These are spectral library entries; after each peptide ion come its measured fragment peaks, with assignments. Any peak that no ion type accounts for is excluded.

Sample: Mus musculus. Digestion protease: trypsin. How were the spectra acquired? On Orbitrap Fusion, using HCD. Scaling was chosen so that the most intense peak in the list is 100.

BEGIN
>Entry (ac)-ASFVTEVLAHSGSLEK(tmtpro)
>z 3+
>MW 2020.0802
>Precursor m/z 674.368
# Mass,int,ion
110.07,12,imm H
120.08,100,imm F
201.09,7,b2
209.10,6,AH internal
231.10,8,TE internal
305.22,9,intact tag
320.16,7,a3
330.15,16,b3-18
330.17,9,VTE internal
348.16,22,b3
447.23,6,b4
451.32,35,y1
522.30,7,y7-18(2+)
531.30,13,y7(2+)
566.82,10,y8(2+)
580.37,21,y2
623.36,11,y9(2+)
778.94,6,y12-18(2+)
787.95,13,y12(2+)
837.50,17,y5
924.54,12,y6
1061.60,9,y7
END
Assignment confidence: very strong

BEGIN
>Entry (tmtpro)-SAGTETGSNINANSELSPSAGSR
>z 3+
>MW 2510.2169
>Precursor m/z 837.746
# Mass,int,ion
175.12,32,y1
463.29,50,b2
574.30,100,y6
661.33,55,y7
750.40,67,b5
774.41,40,y8
851.44,51,b6
903.46,43,y9
908.47,35,b7
990.49,67,y10
1104.53,44,y11
1109.54,41,b9
1110.54,43,b9 M+1
1175.56,53,y12
1272.58,39,y13-17
1289.61,69,y13
END
Assignment confidence: very strong

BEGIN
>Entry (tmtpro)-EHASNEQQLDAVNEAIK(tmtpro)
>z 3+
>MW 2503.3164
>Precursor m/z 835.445
# Mass,int,ion
110.07,13,imm H
305.21,11,intact tag
422.22,16,b5(2+)
434.26,18,b1
451.32,85,y1
486.74,59,b6(2+)
550.77,90,b7(2+)
564.41,49,y2
571.32,19,b2
606.29,16,b8-17(2+)
614.80,84,b8(2+)
635.44,47,y3
642.36,17,b3
671.34,20,b9(2+)
720.34,33,b10-17(2+)
728.86,100,b10(2+)
764.37,23,b11(2+)
764.49,27,y4
843.42,18,b5
878.53,55,y5
972.47,20,b6
977.60,11,y6
1100.53,23,b7
1163.67,13,y8
END
Assignment confidence: very strong

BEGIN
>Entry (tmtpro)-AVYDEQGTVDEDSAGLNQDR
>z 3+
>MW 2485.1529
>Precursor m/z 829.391
# Mass,int,ion
101.07,12,imm Q
102.06,11,imm E
136.08,14,imm Y
175.12,31,y1
245.08,29,DE internal
279.10,13,YD internal
305.22,9,intact tag
376.25,35,b1
475.32,68,b2
515.22,9,y4-17
532.25,25,y4
638.38,51,b3
702.35,50,y6
753.41,100,b4
773.39,23,y7
854.46,8,a5
860.42,53,y8
882.45,50,b5
975.45,30,y9
982.52,7,a6
1010.51,21,b6
1067.54,12,b7
1086.47,11,y10-18
1104.49,30,y10
1150.57,19,b8-18
1168.58,9,b8
1201.51,7,y11-18
1219.52,70,y11
1318.59,18,y12
1476.67,12,y14
END
Assignment confidence: very strong